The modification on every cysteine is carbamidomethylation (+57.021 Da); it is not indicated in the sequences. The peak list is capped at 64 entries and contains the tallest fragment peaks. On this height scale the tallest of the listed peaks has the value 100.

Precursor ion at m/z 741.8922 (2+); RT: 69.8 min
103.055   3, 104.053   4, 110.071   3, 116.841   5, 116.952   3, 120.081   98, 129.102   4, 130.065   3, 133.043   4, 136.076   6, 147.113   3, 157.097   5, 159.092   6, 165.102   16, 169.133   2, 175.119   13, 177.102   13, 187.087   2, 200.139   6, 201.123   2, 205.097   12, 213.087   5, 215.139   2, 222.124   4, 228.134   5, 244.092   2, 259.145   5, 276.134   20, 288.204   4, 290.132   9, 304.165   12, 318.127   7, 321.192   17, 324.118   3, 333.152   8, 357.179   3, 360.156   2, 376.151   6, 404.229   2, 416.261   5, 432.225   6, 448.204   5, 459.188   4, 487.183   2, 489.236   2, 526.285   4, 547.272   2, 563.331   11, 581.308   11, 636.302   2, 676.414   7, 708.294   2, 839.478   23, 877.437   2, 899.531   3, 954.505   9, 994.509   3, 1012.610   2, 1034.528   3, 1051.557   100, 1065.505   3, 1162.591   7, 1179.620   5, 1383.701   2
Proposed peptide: VGFQPDYLFQLR - 99%
Modifications: none
Elemental formula: C71H103N17O18
Theoretical neutral mass: 1481.7667 Da
Mass error: +2.1 ppm
Bonds covered: 11 of 11
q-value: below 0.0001
Order taken from the database: none
Marked peaks: 120.081: imm F, 129.102: a2, 136.076: imm Y, 157.097: b2, 175.119: y1, 177.102: int(GF-CO), 205.097: int(GF), 213.087: int(PD), 276.134: int(FQ), 288.204: y2, 304.165: b3, 376.151: int(PDY), 404.229: a4, 416.261: y3, 432.225: b4, 489.236: int(PDYL), 526.285: y8²⁺, 563.331: y4, 581.308: y9-H2O²⁺, 636.302: int(PDYLF), 676.414: y5, 839.478: y6, 954.505: y7, 1034.528: y8-NH3, 1051.557: y8, 1162.591: y9-NH3, 1179.620: y9, 1383.701: y11

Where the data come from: The digesting enzyme was trypsin. Tandem mass spectra were obtained by HCD.